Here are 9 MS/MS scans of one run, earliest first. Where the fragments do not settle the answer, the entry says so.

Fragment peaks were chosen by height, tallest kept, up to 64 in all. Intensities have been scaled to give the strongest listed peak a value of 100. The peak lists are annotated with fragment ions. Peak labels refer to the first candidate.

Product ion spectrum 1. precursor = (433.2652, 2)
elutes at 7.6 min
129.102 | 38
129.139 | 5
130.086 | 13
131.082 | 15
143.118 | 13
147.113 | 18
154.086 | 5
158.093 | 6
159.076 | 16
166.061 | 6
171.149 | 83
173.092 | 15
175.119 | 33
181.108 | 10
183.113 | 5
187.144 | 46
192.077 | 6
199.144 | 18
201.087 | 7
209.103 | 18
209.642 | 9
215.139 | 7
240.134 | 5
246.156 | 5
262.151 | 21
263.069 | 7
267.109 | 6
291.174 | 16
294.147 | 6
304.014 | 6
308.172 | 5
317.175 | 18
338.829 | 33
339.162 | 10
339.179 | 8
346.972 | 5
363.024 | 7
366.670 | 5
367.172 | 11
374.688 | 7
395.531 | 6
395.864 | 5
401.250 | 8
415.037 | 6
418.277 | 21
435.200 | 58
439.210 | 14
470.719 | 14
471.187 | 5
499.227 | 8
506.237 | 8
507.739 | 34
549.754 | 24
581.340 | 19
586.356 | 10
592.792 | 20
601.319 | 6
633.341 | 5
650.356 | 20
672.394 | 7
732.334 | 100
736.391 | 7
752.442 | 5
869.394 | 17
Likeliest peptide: no peptide assigned

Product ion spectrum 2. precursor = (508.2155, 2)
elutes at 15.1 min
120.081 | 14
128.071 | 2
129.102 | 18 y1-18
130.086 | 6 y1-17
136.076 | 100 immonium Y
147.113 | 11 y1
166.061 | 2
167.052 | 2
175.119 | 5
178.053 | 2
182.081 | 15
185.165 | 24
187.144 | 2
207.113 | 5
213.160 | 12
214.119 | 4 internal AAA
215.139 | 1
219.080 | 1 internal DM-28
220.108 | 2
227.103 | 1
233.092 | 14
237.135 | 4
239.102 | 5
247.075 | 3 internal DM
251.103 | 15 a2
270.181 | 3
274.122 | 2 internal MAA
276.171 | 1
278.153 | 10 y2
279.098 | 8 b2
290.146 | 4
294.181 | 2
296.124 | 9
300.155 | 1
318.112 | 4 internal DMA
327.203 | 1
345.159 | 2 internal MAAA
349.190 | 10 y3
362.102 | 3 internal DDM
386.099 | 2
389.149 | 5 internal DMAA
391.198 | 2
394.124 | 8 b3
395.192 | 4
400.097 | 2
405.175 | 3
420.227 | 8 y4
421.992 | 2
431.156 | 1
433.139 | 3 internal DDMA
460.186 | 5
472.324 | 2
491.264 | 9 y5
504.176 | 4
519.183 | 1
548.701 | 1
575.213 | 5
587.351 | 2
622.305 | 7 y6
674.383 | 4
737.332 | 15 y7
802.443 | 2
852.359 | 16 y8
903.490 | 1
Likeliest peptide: YDDMAAAMK, probability 99%
Chemical formula: C42H66N10O15S2
Precursor mass error: +1.4 ppm
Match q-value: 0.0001

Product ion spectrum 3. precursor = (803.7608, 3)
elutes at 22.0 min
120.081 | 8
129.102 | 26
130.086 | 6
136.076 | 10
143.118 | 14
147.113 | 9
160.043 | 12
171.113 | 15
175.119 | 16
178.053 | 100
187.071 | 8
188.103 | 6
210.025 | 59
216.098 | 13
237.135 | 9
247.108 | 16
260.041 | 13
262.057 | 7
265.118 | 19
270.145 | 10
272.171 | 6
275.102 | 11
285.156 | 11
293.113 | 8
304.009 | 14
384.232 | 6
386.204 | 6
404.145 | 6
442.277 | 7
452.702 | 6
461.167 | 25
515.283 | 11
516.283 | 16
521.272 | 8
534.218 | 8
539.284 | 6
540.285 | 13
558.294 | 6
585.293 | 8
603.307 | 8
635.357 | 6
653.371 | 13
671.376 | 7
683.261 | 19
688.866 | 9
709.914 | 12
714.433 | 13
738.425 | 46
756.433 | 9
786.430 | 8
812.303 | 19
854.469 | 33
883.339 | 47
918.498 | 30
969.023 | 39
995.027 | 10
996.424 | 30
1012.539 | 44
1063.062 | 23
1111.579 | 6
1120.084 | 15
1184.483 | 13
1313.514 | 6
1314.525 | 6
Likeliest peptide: no reliable match

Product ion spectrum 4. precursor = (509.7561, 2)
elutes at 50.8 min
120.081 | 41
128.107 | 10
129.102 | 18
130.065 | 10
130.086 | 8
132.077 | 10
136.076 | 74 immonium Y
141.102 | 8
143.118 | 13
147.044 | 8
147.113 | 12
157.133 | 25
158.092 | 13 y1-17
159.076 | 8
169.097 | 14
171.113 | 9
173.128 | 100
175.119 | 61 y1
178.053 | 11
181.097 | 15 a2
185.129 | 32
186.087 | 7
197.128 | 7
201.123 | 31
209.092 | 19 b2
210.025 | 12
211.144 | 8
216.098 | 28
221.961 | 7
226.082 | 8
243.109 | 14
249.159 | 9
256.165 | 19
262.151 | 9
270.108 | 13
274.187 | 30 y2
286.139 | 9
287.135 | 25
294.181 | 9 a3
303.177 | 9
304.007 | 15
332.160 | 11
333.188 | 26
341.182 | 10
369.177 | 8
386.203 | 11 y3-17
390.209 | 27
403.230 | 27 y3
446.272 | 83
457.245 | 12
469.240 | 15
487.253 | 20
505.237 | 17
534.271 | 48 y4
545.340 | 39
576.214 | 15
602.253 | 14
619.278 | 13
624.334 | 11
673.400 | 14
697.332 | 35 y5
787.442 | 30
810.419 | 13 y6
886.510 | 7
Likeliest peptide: [Gln->pyro-Glu]-QPIYMEVR, probability 99%
Chemical formula: C46H71N11O13S
Precursor mass error: +2.3 ppm
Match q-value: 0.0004

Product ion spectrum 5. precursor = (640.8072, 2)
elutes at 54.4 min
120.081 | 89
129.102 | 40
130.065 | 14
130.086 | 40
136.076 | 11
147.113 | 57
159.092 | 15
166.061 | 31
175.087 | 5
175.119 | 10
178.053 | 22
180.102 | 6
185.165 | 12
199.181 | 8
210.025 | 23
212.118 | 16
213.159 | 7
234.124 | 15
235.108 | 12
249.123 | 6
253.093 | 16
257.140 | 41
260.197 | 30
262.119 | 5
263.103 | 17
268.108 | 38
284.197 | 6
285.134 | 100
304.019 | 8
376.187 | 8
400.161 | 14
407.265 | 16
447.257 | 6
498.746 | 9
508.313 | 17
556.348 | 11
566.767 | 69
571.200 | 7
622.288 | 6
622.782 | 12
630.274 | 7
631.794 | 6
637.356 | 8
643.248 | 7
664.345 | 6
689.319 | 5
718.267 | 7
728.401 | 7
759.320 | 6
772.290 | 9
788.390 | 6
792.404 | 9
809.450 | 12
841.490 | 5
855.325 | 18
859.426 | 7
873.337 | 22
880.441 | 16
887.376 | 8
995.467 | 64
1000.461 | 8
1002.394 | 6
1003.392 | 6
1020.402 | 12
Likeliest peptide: unidentified

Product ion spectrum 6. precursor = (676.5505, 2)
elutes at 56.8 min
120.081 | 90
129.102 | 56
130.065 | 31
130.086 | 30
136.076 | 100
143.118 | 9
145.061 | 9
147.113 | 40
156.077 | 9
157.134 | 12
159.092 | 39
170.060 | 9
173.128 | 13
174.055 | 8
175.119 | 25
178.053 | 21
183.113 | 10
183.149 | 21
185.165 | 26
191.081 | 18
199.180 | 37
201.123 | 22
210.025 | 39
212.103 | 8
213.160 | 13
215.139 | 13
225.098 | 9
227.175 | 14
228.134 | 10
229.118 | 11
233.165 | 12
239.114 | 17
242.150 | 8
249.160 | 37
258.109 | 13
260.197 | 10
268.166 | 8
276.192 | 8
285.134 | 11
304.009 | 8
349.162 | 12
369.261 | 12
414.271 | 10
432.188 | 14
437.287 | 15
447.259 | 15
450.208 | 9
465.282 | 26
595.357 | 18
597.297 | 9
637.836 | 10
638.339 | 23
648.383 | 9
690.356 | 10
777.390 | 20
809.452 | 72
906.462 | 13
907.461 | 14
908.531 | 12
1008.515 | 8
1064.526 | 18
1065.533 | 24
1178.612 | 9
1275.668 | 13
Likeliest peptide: unknown

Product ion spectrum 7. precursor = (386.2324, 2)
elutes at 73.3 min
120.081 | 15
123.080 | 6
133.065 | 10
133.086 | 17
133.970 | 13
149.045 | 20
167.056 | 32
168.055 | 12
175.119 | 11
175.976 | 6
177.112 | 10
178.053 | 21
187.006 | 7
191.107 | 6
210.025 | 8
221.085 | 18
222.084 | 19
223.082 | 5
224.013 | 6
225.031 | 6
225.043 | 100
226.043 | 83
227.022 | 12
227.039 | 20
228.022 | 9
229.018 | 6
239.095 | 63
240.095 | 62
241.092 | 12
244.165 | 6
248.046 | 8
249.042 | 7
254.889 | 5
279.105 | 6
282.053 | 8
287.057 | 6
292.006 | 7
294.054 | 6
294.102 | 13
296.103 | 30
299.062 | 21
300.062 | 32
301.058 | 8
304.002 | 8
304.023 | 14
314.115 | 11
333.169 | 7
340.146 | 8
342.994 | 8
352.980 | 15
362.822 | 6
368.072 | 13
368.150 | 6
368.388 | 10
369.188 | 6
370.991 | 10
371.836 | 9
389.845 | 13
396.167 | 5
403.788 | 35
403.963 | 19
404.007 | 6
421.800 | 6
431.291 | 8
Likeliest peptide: no peptide assigned

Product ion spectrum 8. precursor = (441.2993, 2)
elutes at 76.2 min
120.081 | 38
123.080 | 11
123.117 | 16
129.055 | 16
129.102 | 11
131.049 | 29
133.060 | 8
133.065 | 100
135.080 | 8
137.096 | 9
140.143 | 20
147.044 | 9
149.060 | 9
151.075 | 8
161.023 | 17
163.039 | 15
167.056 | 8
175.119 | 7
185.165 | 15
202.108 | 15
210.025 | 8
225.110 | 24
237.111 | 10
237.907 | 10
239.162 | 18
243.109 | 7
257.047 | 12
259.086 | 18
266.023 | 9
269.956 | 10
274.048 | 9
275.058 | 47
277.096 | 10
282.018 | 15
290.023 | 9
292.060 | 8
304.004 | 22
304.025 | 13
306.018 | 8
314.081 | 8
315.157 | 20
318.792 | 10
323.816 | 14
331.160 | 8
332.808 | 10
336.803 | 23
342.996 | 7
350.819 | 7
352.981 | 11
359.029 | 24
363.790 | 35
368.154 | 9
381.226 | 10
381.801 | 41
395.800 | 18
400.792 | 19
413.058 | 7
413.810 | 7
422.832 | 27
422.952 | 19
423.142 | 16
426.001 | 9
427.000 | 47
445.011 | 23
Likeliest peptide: no confident match

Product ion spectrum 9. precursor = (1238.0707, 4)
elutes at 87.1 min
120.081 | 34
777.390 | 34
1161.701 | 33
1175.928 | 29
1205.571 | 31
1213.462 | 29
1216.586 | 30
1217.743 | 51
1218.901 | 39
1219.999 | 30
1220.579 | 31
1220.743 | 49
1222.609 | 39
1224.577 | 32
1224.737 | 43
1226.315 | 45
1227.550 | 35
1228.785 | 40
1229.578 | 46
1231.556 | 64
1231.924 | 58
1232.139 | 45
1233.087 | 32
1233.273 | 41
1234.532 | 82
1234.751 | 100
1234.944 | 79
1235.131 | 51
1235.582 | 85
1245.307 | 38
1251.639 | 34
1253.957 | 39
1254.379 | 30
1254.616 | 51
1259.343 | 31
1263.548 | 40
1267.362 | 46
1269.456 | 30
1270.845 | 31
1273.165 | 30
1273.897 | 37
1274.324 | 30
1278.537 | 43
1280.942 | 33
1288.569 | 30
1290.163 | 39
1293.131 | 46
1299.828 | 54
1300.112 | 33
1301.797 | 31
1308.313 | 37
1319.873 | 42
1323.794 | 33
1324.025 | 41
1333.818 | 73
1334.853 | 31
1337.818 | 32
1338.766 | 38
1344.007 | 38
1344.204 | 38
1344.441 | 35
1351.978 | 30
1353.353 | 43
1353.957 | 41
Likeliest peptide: no reliable match

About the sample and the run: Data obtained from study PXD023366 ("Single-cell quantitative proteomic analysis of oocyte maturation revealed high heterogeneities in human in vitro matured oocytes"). Sample: Homo sapiens. Single oocytes lysed in RapiGest, reduced with DTT, alkylated with iodoacetamide, digested with trypsin, desalted on StageTips; label-free LC-MS/MS on a Q Exactive HF. Conditions of this sample: material: oocyte (single cell); time: germinal vesicle stage; treatment: none (immature). Protease: trypsin. Spectra were recorded on Q Exactive HF using HCD fragmentation.